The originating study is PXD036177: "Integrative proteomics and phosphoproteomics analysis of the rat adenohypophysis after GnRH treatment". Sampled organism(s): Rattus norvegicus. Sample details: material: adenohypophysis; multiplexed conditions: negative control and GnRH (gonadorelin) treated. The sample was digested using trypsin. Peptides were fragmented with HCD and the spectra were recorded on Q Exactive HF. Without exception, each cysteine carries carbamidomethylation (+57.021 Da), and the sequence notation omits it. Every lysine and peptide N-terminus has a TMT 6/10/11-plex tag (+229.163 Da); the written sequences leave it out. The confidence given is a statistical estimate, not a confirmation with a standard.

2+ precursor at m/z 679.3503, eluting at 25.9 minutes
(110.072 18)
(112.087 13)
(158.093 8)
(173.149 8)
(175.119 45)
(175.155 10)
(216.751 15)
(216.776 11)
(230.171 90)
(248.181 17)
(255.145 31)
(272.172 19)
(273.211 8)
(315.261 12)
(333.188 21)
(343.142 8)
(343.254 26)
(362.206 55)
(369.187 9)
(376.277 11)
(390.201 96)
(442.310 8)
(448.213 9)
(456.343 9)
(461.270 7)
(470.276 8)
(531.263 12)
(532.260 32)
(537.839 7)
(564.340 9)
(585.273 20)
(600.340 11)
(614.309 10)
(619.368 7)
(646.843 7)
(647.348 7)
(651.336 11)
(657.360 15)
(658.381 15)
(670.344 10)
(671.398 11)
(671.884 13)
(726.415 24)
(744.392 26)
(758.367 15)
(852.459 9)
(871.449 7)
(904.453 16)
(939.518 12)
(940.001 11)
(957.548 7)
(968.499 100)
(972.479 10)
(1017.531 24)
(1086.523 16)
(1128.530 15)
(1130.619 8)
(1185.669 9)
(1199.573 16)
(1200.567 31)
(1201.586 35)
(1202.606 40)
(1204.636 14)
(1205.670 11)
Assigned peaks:
  112.09 imm(R-NH3)
  158.09 y1-NH3
  175.12 y1
  230.17 cleaved tag
  255.15 y2-NH3
  272.17 y2
  343.14 internal PMN
  362.21 a1
  369.19 y3-NH3
  390.20 b1
  600.34 b3
  614.31 y5
  657.36 b4
  670.34 parent-H2O^2
  744.39 b5
  758.37 y7
  871.45 y8
  968.50 y9
  972.48 b7
  1086.52 b8
ID: CPLGSPMNPR
Confidence: 99%
Mods: only the fixed ones
Calculated mass: 1356.6845 Da
Precursor mass error: +1.1 ppm
Intensity explained: 49%
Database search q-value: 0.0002
Protein match: Endothelin-converting enzyme 1 (Ece1, P42893)
Protein positions: 747-756
Taxon: Rattus norvegicus
Order not fixed by the main ion series: P6-M7